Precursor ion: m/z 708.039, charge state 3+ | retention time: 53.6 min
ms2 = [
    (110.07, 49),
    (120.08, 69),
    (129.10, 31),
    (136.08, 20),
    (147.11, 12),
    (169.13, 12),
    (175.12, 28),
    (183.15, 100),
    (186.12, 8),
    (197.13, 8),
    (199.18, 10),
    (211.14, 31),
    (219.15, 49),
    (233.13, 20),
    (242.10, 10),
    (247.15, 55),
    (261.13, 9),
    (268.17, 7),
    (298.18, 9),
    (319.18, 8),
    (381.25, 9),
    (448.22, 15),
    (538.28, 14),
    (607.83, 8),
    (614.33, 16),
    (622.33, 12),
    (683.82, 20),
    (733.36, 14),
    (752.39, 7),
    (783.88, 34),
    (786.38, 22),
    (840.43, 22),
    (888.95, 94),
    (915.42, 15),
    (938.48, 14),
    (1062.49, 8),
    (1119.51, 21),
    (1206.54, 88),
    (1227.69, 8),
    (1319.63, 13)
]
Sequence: VFVPLTVGGGIRDFTDESGR
Estimated confidence: 0.90
Molecular formula: C94H148N26O30
Theoretical neutral mass: 2121.0855 Da
Cleavages seen: 9 of 19
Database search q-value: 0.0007
Precursor neutral mass: 2121.095 Da
Interpreted peaks: 175.12: y1; 319.18: y3; 448.22: y4; 683.82: y13(2+); 733.36: y14(2+); 783.88: y15(2+); 840.43: y16(2+); 888.95: y17(2+); 938.48: y18(2+); 247.15: b2; 219.15: a2; 169.13: int VP-CO; 183.15: int PL-CO; 197.13: int VP; 211.14: int PL; 120.08: immonium F

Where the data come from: This one is from Triticum aestivum. enzyme=trypsin. Spectra were acquired by HCD fragmentation.